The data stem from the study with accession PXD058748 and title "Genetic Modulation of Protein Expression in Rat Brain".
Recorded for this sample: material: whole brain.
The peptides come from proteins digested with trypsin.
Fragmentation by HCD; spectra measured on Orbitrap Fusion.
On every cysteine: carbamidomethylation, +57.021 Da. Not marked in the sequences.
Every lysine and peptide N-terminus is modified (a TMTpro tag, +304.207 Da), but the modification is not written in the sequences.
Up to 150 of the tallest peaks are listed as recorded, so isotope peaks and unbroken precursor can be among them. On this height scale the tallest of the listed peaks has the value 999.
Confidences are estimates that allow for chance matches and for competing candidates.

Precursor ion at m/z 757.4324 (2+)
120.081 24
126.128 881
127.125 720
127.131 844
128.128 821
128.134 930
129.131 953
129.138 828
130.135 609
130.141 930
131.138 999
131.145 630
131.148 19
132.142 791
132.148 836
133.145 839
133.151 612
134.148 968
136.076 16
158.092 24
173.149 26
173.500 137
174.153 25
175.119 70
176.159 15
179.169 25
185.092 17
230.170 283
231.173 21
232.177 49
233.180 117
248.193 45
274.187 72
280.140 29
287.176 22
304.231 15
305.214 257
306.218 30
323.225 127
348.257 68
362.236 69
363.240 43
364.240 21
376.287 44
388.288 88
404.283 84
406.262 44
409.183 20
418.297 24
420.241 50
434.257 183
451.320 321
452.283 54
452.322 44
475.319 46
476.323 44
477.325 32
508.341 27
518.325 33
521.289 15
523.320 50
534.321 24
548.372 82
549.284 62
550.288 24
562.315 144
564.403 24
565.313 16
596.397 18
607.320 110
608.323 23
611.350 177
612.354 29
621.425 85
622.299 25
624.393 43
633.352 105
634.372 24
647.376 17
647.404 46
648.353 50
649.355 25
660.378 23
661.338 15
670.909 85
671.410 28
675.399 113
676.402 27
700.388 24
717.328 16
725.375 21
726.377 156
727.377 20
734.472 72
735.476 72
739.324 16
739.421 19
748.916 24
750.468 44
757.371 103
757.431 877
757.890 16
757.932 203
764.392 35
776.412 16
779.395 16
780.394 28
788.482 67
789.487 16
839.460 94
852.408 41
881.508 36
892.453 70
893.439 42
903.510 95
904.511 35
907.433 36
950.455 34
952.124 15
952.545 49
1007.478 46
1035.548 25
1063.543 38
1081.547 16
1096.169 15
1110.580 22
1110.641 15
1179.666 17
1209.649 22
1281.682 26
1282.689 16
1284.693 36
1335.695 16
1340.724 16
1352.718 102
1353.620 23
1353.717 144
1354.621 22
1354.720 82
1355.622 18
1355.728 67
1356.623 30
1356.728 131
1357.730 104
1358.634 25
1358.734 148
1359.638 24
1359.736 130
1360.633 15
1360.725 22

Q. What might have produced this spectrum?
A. VNDMEGIK
Probability correct: 0.95

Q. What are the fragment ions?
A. 126.128 reporter; 127.125 reporter; 127.131 reporter; 128.128 reporter; 128.134 reporter; 129.131 reporter; 129.138 reporter; 130.135 reporter; 130.141 reporter; 131.138 reporter; 131.145 reporter; 131.148 reporter; 132.142 reporter; 132.148 reporter; 133.145 reporter; 133.151 reporter; 134.148 reporter; 305.214 whole tag; 306.218 whole tag isotope; 376.287 a1; 404.283 b1; 451.320 y1; 452.322 y1 isotope; 518.325 b2; 564.403 y2; 621.425 y3; 633.352 b3; 748.916 p-NH3++; 750.468 y4; 757.431 p++; 757.932 p++ isotope; 764.392 b4; 881.508 y5; 893.439 b5; 950.455 b6; 1035.548 a7; 1063.543 b7; 1110.580 y7
Probable second peptide in the scan: EQLLDCK [z=2] - 562.315 b2; 611.350 y2; 675.399 b3; 726.377 y3; 788.482 b4; 839.460 y4; 903.510 b5; 952.545 y5